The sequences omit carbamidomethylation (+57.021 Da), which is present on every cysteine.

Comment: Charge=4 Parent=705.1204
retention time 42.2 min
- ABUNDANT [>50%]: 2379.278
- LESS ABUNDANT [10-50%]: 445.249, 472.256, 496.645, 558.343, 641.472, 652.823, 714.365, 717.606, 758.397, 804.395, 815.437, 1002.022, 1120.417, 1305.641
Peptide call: AEALSLELQAAQAHVDNLQQELAQAR - 0.60
Annotation: 445.25 is y4, 558.34 is y5, 815.44 is y7, 472.26 is y8²⁺, 714.37 is b7, 1002.02 is b19²⁺, 758.40 is b15-NH3²⁺

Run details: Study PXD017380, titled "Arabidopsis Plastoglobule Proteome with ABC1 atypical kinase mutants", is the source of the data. Origin (species): Arabidopsis thaliana. Conditions of this sample: strain: Col-0; time: 2.5 weeks growth; medium: soil, 16 hour photoperiod. Proteins were digested with trypsin. The instrument in this experiment was Q Exactive.